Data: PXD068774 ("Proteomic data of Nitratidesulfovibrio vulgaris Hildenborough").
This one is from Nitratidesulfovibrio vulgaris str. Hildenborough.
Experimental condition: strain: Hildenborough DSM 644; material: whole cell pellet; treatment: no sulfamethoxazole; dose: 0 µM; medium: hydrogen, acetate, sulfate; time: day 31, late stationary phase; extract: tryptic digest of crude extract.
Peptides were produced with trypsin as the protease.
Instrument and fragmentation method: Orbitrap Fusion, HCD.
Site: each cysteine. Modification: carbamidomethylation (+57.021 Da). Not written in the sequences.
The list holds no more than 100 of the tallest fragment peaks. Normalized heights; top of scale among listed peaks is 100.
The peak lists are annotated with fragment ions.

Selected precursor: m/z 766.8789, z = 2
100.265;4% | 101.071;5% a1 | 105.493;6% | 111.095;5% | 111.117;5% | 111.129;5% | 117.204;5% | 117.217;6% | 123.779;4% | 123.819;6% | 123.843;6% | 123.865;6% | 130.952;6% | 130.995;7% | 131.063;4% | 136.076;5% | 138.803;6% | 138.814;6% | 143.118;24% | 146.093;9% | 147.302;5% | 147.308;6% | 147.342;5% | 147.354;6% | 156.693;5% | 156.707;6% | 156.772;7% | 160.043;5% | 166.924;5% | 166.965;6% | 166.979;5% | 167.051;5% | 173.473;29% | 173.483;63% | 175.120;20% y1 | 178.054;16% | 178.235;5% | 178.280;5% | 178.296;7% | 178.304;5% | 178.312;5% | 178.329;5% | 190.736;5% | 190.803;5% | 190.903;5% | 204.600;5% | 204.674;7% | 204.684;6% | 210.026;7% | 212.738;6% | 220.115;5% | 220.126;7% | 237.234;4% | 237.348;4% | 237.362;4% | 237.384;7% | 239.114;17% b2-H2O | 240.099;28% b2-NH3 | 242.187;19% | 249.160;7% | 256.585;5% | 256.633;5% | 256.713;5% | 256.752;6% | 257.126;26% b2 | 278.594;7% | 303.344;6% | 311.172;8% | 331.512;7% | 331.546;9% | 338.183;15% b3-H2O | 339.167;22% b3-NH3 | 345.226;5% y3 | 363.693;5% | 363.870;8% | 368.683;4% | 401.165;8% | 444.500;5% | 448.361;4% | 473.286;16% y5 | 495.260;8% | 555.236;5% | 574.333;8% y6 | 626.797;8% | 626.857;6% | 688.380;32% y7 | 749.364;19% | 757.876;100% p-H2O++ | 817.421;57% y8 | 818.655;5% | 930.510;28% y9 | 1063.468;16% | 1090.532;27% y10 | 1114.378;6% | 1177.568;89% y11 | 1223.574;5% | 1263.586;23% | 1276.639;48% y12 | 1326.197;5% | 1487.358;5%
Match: QQVSCLENTGAAVR, 99%
Modifications: only the fixed ones
Chemical formula: C61H105N21O23S
Theoretical neutral mass: 1531.7413 Da
Error: +1.3 ppm
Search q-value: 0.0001
Protein: Methyl-accepting chemotaxis protein (DVU_1884, Q72AV6)
Protein positions: 552-565
Organism: Nitratidesulfovibrio vulgaris
Stretches of unproven order: G10-A11, A12-V13